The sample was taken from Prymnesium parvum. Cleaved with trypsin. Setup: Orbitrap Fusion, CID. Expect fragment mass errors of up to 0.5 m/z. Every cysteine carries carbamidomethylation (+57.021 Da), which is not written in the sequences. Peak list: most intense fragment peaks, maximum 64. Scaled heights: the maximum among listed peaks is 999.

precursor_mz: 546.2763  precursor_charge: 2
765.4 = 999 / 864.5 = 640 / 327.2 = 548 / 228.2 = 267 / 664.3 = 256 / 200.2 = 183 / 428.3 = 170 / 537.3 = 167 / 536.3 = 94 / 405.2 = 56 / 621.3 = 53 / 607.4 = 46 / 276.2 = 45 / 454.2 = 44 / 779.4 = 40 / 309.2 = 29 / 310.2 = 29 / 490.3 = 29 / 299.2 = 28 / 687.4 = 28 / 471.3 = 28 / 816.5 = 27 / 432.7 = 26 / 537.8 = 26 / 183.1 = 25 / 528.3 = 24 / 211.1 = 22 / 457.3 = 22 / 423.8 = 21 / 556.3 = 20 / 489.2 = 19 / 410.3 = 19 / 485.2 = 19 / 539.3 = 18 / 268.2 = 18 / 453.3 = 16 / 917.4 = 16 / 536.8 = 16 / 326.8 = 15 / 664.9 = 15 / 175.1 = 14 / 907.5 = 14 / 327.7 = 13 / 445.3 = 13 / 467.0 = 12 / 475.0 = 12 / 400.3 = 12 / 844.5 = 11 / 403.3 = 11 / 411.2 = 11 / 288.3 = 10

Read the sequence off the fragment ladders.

From precursor m/z 546.2763 and charge 2+, the neutral mass comes to 1090.538 Da.

y series from the C-terminal end, starting value H2O + H+ (19.018):
y1 175.1: +156.1 = R
y2 276.2: +101.1 = T
y3 405.2: +129.0 = E
y4 536.3: +131.1 = M
y5 607.4: +71.1 = A
y6 664.3: +56.9 = G
y7 765.4: +101.1 = T
y8 864.5: +99.1 = V
Going from the last y ion to the whole peptide (MH+): 227.0 = a gap (could be A + R, or K/Q + V, or L/I + N, in either order)

b series, read from the N-terminus, beginning at a proton (1.007):
b2 228.2: +227.2 = a gap (could be A + R, or K/Q + V, or L/I + N, in either order)
b3 327.2: +99.0 = V
b4 428.3: +101.1 = T
b? 556.3: +128.0 = a gap (could be K/Q, or A + G, in either order)
b? 687.4: +131.1 = M
b? 816.5: +129.1 = E
b? 917.4: +100.9 = T
MH+ less water exceeds the last b ion by 156.1, corresponding to R

The steps fix (227.2 Da)VTGAMETR, where a mass stands for residues that they leave open.

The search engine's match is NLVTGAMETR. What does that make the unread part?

- NL: calculated 227.127, observed 227.2
The peptide's calculated mass is 1090.544 Da.

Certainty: 99%
Interpreted peaks: y(1) 175.1, a(2) 200.2, b(2)-NH3 211.1, b(2) 228.2, y(2) 276.2, a(3) 299.2, b(3)-H2O 309.2, b(3) 327.2, y(3) 405.2, y(8)-H2O 2+ 423.8, b(4) 428.3, y(8) 2+ 432.7, a(5) 457.3, a(6) 528.3, y(4) 536.3, prec-H2O 2+ 537.3, b(6) 556.3, y(5) 607.4, y(6) 664.3, b(7) 687.4, y(7) 765.4, b(8) 816.5, y(8) 864.5, b(9) 917.4